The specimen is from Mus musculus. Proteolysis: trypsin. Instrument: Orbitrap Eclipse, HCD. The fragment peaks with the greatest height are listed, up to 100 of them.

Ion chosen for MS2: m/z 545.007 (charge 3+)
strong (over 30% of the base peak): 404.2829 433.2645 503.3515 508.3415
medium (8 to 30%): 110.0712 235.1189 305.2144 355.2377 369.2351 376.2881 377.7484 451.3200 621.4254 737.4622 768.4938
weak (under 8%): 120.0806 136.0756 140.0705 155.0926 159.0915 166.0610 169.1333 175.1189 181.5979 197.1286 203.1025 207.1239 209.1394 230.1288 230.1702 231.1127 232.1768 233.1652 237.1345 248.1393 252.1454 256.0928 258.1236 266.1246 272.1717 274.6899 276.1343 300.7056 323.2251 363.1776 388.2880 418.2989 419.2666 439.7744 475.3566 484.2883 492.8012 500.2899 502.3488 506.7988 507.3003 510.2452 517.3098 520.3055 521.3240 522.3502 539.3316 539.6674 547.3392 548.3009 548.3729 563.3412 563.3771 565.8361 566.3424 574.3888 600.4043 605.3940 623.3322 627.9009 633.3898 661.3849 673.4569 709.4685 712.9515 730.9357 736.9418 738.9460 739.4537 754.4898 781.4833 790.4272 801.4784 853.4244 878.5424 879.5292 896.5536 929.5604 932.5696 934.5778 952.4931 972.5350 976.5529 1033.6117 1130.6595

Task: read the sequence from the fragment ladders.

The neutral mass of the precursor (m/z 545.007, 3+) is 1631.999 Da.

The y series goes from the C-terminus, and its starting value is water plus a proton (19.018):
y1 451.3200: +432.3022 = K(+304.21)
y2 508.3415: +57.0215 = G
y3 621.4254: +113.0839 = L/I
y4 768.4938: +147.0684 = F
y5 896.5536: +128.0598 = Q
y6 1033.6117: +137.0581 = H
y7 1130.6595: +97.0478 = P
From the last y ion up to MH+: 502.35 = maybe V + V, after taking off the terminal +304.21

Series: b; read from: N-terminus; start: a proton (1.007):
b1 404.2829: +403.2756 = V with the terminal +304.21
b2 503.3515: +99.0686 = V
b3 600.4043: +97.0528 = P
b4 737.4622: +137.0579 = H

Peptide match (tmtpro)-VVPHQFIGK(tmtpro); calc. mass 1632.001 Da. Note that the steps do not separate L from I.

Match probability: 99%
Peak assignments: b2 503.3515, y2 508.3415, b1 404.2829, b5^2 433.2645, y3 621.4254, b4^2 369.2351, y4 768.4938, imm H 110.0712, y1 451.3200, b4 737.4622, int(PH) 235.1189, cleaved tag 305.2144, a1 376.2881, int(PHQ) 363.1776, int(PH-CO) 207.1239, b3 600.4043, b6^2+i 507.3003, b6^2 506.7988, a4 709.4685, int(QF-CO) 248.1393, imm F 120.0806, y5-NH3 879.5292, y5 896.5536, int(QF) 276.1343, a2 475.3566, int(HQ) 266.1246, int(VP-CO) 169.1333, y7 1130.6595, int(PHQF) 510.2452, y6 1033.6117, y7^2 565.8361, precursor-NH3^3 539.3316, y6^2 517.3098, int(PHQFI) 623.3322, b7^2 563.3412, int(VP) 197.1286